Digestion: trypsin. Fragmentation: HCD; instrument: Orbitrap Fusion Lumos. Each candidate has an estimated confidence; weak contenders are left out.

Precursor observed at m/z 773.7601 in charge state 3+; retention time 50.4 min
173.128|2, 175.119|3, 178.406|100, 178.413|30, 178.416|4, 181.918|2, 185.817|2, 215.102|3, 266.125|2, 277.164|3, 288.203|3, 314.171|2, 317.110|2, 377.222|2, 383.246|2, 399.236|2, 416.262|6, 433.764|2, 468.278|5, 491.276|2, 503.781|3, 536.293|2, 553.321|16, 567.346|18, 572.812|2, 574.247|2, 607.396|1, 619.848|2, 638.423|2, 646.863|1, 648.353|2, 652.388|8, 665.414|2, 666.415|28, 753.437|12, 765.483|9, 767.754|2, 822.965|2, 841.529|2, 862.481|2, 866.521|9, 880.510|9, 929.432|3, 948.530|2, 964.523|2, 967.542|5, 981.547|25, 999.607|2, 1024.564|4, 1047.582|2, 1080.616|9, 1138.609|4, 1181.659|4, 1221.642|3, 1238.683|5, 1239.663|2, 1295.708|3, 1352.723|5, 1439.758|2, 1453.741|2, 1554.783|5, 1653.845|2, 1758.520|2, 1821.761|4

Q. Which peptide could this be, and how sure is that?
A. (+304.21)-YVVVDSGGGTVDLTVHQIR (99%)

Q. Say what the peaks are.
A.
m/z 175.119: y1
m/z 288.203: y2
m/z 416.262: y3
m/z 553.321: y4
m/z 277.164: y4²⁺
m/z 652.388: y5
m/z 753.437: y6
m/z 377.222: y6²⁺
m/z 866.521: y7
m/z 433.764: y7²⁺
m/z 981.547: y8
m/z 491.276: y8²⁺
m/z 1080.616: y9
m/z 1181.659: y10
m/z 1238.683: y11
m/z 619.848: y11²⁺
m/z 1295.708: y12
m/z 648.353: y12²⁺
m/z 1352.723: y13
m/z 1439.758: y14
m/z 1554.783: y15
m/z 1653.845: y16
m/z 468.278: b1
m/z 567.346: b2
m/z 666.415: b3
m/z 765.483: b4
m/z 880.510: b5
m/z 967.542: b6
m/z 1024.564: b7
m/z 1138.609: b9
m/z 1239.663: b10
m/z 1453.741: b12
m/z 399.236: y3-NH3
m/z 536.293: y4-NH3
m/z 964.523: y8-NH3
m/z 1221.642: b10-H2O
m/z 638.423: a3
m/z 767.754: parent-H2O³⁺
m/z 215.102: int VD
m/z 266.125: int HQ
m/z 314.171: int VVD
m/z 317.110: int DSGG

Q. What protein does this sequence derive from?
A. Heat shock 70 kDa protein 12A (HSPA12A, O43301), residues 311 to 329.